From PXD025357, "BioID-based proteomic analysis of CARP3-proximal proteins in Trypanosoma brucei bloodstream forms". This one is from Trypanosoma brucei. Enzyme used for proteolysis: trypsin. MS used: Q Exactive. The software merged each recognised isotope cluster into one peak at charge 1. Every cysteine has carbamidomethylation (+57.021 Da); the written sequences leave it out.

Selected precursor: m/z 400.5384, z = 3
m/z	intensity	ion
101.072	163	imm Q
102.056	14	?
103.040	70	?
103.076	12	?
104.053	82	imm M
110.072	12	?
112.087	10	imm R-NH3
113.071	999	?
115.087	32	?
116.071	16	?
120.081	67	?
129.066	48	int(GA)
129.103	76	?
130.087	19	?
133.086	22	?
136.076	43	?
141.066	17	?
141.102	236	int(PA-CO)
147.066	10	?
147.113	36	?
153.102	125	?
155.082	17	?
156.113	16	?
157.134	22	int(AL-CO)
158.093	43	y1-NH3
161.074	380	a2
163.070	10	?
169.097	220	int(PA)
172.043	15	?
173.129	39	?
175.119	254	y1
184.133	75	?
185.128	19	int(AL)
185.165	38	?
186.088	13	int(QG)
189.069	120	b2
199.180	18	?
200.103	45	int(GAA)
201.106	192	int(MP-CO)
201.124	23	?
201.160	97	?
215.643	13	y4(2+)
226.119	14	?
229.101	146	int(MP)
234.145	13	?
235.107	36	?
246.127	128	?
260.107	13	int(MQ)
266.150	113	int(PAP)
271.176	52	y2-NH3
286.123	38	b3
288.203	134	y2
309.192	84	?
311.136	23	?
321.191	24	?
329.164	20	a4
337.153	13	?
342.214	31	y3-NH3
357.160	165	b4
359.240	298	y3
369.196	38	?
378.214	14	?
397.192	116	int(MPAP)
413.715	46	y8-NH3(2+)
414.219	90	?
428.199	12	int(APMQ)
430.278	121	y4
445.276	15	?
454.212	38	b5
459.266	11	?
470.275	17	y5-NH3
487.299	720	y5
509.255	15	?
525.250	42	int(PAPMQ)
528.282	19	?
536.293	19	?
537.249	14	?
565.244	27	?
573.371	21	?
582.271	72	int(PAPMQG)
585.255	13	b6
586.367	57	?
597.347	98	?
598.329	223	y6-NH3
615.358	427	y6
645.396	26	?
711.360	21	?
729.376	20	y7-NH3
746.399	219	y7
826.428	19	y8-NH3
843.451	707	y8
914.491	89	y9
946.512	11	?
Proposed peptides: {"GMPAPMQGAALR": "99%"}
Modified residues: none; Chemical formula: C50H86N16O14S2; Calculated mass: 1198.5951 Da; Precursor mass error: -1.4 ppm; Bond coverage: 10 of 11; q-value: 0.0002; Precursor neutral mass: 1198.593 Da